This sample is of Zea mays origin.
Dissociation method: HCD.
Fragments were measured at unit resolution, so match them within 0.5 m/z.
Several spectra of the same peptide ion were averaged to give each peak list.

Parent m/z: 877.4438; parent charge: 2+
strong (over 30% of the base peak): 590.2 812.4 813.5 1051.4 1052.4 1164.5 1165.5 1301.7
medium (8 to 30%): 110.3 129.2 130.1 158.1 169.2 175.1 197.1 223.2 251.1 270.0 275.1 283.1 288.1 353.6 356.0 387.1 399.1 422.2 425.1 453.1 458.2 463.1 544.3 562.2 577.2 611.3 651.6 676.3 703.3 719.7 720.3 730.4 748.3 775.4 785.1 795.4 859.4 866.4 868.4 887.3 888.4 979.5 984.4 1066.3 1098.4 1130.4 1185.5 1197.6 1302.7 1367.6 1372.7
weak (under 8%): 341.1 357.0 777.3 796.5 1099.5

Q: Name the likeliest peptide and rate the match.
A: VTDHHIYLVVNAGC[Carbamidomethyl]R
Probability: 99%
Not ruled out: none close

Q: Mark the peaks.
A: 175.1 = y1, 463.1 = y4, 577.2 = y5, 676.3 = y6, 775.4 = y7, 888.4 = y8, 1051.4 = y9, 1164.5 = y10, 1301.7 = y11, 651.6 = y11(2+), 777.3 = y13(2+), 453.1 = b4, 590.2 = b5, 703.3 = b6, 866.4 = b7, 979.5 = b8, 158.1 = y1-NH3, 288.1 = a3, 425.1 = a4, 562.2 = a5, 868.4 = prec-H2O(2+), 1052.4 = y9 isotope, 1165.5 = y10 isotope, 1302.7 = y11 isotope

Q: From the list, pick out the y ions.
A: y1, y4, y5, y6, y7, y8, y9, y10, y11 and y13.

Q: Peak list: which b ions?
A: b4, b5, b6, b7 and b8.